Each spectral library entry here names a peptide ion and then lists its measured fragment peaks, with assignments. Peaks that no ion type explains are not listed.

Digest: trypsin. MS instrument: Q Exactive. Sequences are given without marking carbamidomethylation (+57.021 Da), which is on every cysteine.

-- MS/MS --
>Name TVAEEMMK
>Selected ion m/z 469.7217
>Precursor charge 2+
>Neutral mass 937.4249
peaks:
173.129(1000) "a2"
330.130(307) "internal-AEE"
738.319(239) "y6"
201.087(210) "internal-AE"
278.154(144) "y2"
147.113(125) "y1"
201.124(97) "b2"
409.195(83) "y3"
461.171(73) "internal-AEEM"
173.094(66) "internal-AE-28"
130.087(56) "y1-17"
538.236(56) "y4"
104.054(44) "imm(M)"
102.056(32) "imm(E)"
259.092(30) "internal-EE"
261.092(28) "internal-EM"
667.283(26) "y5"
390.135(22) "internal-EEM"
520.228(22) "y4-18"
233.096(17) "internal-EM-28"
260.143(16) "y2-18"
Confidence in the match: 99%

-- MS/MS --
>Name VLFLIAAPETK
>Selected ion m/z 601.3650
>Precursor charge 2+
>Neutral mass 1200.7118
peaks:
474.257(1000) "y4"
185.166(746) "a2"
120.081(715) "imm(F)"
213.160(667) "b2"
248.161(464) "y2"
616.332(387) "y6"
233.165(345) "internal-LF-28"
729.418(319) "y7"
261.160(308) "internal-LF"
360.230(266) "b3"
545.295(228) "y5"
227.103(202) "internal-PE"
328.151(192) "internal-PET"
129.103(121) "y1-18"
374.245(110) "internal-LFL"
456.247(106) "y4-18"
842.503(100) "y8"
359.194(83) "y3-18"
230.151(80) "y2-18"
199.108(77) "internal-PE-28"
147.113(71) "y1"
989.564(66) "y9"
185.130(58) "internal-IA"
227.176(58) "internal-LI"
199.181(49) "internal-LI-28"
298.213(44) "internal-LIA"
169.097(35) "internal-AP"
310.140(35) "internal-PET-18"
445.279(32) "internal-FLIA"
377.203(30) "y3"
240.135(30) "internal-AAP"
399.189(26) "internal-APET"
157.134(26) "internal-IA-28"
141.103(24) "internal-AP-28"
298.141(23) "internal-APE"
527.283(19) "y5-18"
256.166(18) "internal-IAA"
130.087(17) "y1-17"
102.056(14) "imm(E)"
369.178(11) "internal-AAPE"
Confidence in the match: 99%

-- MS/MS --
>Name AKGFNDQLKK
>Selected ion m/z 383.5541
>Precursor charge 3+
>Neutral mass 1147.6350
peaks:
129.103(1000) "y1-18"
120.081(362) "imm(F)"
130.087(105) "y1-17"
147.113(101) "y1"
275.208(66) "y2"
745.419(65) "y6"
101.071(42) "imm(Q)"
183.114(40) "b2-17"
358.136(38) "internal-NDQ"
499.324(32) "y4-17"
200.140(25) "b2"
892.486(24) "y7"
257.162(22) "b3"
388.293(21) "y3"
728.396(20) "y6-17"
516.352(16) "y4"
257.197(14) "y2-18"
333.194(11) "internal-KGF"
240.134(11) "b3-17"
Confidence in the match: 99%

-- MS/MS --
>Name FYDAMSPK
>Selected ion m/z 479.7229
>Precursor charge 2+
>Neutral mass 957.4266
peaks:
120.081(1000) "imm(F)"
136.076(579) "imm(Y)"
244.166(391) "y2"
283.145(178) "a2"
331.198(147) "y3"
648.303(143) "y6"
147.113(90) "y1"
129.103(84) "y1-18"
226.156(71) "y2-18"
533.277(59) "y5"
104.053(50) "imm(M)"
811.363(49) "y7"
350.135(46) "internal-YDA"
279.099(45) "internal-YD"
130.087(36) "y1-17"
318.112(34) "internal-DAM"
187.072(24) "internal-DA"
185.092(23) "internal-SP"
157.098(19) "internal-SP-28"
219.080(17) "internal-MS"
313.186(16) "y3-18"
630.286(14) "y6-18"
251.103(13) "internal-YD-28"
405.142(13) "internal-DAMS"
159.077(13) "internal-DA-28"
101.107(11) "imm(K)"
Confidence in the match: 99%

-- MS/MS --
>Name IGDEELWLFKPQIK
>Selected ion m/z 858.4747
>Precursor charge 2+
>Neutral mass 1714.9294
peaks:
485.310(1000) "y4"
120.081(598) "imm(F)"
129.103(439) "y1-18"
1059.631(257) "y8"
760.471(222) "y6"
339.203(215) "internal-PQI"
147.113(186) "y1"
873.562(170) "y7"
260.197(159) "y2"
159.092(126) "imm(W)"
544.222(101) "b5"
613.407(92) "y5"
286.142(80) "b3"
431.141(80) "internal-GDEE"
102.055(69) "imm(E)"
302.100(68) "internal-GDE"
130.086(67) "y1-17"
372.179(62) "internal-EEL"
374.118(58) "internal-DEE"
657.310(56) "b6"
1438.730(54) "b12-18"
413.255(41) "internal-LWL"
Confidence in the match: 99%